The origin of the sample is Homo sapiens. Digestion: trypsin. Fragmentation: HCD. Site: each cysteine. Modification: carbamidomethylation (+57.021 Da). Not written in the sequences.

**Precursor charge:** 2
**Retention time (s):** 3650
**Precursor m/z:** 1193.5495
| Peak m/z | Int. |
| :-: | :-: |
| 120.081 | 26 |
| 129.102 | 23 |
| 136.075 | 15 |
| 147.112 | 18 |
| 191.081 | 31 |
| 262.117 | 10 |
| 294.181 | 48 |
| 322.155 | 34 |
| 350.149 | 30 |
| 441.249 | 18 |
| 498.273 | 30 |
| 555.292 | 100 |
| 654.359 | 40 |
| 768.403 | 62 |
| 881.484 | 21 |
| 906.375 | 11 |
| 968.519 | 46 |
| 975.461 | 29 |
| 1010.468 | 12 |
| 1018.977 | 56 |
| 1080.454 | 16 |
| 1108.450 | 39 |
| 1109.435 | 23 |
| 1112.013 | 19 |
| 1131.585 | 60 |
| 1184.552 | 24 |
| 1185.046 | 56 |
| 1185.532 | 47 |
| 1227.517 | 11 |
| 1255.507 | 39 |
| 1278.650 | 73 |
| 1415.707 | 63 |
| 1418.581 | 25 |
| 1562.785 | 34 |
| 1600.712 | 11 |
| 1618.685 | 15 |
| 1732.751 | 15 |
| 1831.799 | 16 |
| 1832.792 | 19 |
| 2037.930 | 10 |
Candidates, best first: {"YWSGNSEFHFYSINVGGFFK": "very strong, 99%"}
Modifications: none | Chemical formula: C116H148N26O30 | Calculated mass: 2385.0855 Da | Matched intensity: 90% | Protein's organism: Homo sapiens | Stretches of unproven order: G4-E7
Annotated peaks: y1+ 147.11, y2+ 294.18, y3+ 441.25, y4+ 498.27, y5+ 555.29, y6+ 654.36, y7+ 768.40, y8+ 881.48, y9+ 968.52, y10+ 1131.59, y11+ 1278.65, y12+ 1415.71, y13+ 1562.79, y17++ 975.46, y18++ 1018.98, y19++ 1112.01, b2+ 350.15, b9+ 1108.45, b10+ 1255.51, b11+ 1418.58, b13+ 1618.69, b14+ 1732.75, b15+ 1831.80, y1-H2O+ 129.10, y18-NH3++ 1010.47, a2+ 322.16, a9+ 1080.45, a10+ 1227.52, precursor-H2O++ 1184.55, int. GGF 262.12, imm F 120.08, imm Y 136.08, precursor-H2O++ M+1 1185.05, b15+ M+1 1832.79